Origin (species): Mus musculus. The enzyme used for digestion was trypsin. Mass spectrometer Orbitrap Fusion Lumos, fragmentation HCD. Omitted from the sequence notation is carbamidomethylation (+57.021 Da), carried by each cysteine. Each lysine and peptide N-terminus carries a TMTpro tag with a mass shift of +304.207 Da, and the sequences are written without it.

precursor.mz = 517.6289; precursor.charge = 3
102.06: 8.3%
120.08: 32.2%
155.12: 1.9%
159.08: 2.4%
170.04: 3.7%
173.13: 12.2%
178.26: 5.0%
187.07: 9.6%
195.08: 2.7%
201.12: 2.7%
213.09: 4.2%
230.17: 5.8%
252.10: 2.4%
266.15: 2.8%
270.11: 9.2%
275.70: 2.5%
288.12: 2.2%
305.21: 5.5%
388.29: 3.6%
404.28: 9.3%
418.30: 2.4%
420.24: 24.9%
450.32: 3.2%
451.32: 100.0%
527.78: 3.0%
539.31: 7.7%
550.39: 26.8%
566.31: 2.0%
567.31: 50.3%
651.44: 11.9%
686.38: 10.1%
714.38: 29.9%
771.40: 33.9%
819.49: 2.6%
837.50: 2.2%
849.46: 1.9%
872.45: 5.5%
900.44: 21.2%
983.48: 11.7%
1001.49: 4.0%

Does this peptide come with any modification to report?
Negative.

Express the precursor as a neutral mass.
Take the m/z, subtract 1.00728, multiply what remains by 3, and you get 1549.865 Da.

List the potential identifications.
DFFGETVK
Certainty: 99%
Also possible: none in contention

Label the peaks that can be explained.
y1 451.32, b2 567.31, b4 771.40, immonium F 120.08, b3 714.38, y2 550.39, b1 420.24, b5 900.44, TV-CO internal 173.13, y3 651.44, b6-H2O 983.48, a3 686.38, GE internal 187.07, GET-H2O internal 270.11, immonium E 102.06, a2 539.31, a5 872.45, intact tag 305.21, b6 1001.49, TV internal 201.12, y5-H2O 819.49, y2^2 275.70, GE-CO internal 159.08, GET internal 288.12, y5 837.50

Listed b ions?
b1, b2, b3, b4, b5 and b6.

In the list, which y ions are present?
y1, y2, y3 and y5.